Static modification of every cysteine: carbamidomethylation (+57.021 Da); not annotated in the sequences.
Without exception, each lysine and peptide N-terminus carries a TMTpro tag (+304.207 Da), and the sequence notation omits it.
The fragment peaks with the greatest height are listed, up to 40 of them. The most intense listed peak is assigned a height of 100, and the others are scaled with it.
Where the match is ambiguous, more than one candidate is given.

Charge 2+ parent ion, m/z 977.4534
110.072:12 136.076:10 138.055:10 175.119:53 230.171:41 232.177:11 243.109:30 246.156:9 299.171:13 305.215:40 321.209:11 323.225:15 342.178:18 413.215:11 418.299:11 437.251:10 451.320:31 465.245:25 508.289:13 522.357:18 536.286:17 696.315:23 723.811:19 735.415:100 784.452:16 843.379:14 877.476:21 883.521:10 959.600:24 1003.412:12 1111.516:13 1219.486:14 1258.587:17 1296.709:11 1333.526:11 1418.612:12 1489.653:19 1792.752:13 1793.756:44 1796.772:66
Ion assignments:
y6: 735.415
y1: 175.119
intact tag: 305.215
b1: 465.245
b3: 696.315
y12: 1489.653
y10: 1258.587
b2: 536.286
b7: 1219.486
b4: 843.379
y9: 1111.516
y4: 508.289
b5: 1003.412
y11: 1418.612
b8: 1333.526
a1: 437.251
imm. Y: 136.076
y2: 246.156
Leading candidate: CACFCTDNLYVAR
ID confidence: 0.99
Modifications: only the fixed ones | Mass error: +2.8 ppm | Cleavages seen: 10 of 12 | Protein match: 2-oxoglutarate and iron-dependent oxygenase domain-containing protein 2 (OGFOD2, Q6N063) | Protein positions: 13-25 | Neutral mass: 1952.892 Da | Stretches of unproven order: T6-D7, Y10-V11

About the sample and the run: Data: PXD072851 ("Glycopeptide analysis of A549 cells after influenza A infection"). Conditions of this sample: organism: Homo sapiens; influenza A virus; strain: A549; material: cells; fraction: F14. The enzyme used for digestion was trypsin. The fragmentation method was HCD.